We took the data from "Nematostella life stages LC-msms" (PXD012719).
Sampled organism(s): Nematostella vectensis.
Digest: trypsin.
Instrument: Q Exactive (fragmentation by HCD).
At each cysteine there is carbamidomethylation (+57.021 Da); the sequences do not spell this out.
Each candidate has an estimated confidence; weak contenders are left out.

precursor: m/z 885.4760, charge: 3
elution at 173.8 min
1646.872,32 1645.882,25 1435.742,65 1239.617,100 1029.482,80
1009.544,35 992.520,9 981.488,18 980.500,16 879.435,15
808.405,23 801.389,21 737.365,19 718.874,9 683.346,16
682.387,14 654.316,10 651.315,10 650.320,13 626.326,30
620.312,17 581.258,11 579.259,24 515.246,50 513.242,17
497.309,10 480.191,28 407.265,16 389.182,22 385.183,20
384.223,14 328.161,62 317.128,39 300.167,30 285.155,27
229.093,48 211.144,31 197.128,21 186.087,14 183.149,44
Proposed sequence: [+43.0058]-ANVGQIGINVPIPVPLPMFSFTGSR (very likely)
Mods: carbamylation on the N-terminus
Elemental formula: C121H192N32O33S
Calculated mass: 2653.4050 Da
Precursor mass error: +0.4 ppm
From protein: methylmalonate-semialdehyde dehydrogenase (CoA acylating) (NEMVEDRAFT_v1g177644, A7RGP1)
Position in protein: 460-484
Taxon: Nematostella vectensis
Stretches of unproven order: A1-N2, I8-V10, P11-I12, P13-V14, P15-L16, P17-M18, S20-R25
Peak labels:
- y6, 654.316
- y7, 801.389
- y9, 1029.482
- y9 2+, 515.246
- y11, 1239.617
- y11 2+, 620.312
- y13, 1435.742
- y15, 1645.882
- b2, 229.093
- b3, 328.161
- b4, 385.183
- b5, 513.242
- b6, 626.326
- b7, 683.346
- b10, 1009.544
- b10-NH3, 992.520
- a3, 300.167
- internal-PI-CO, 183.149
- internal-GQ, 186.087
- internal-VP, 197.128
- internal-PI, 211.144
- internal-VGQ, 285.155
- internal-GINV, 384.223
- internal-VPIP, 407.265
- y15 isotope, 1646.872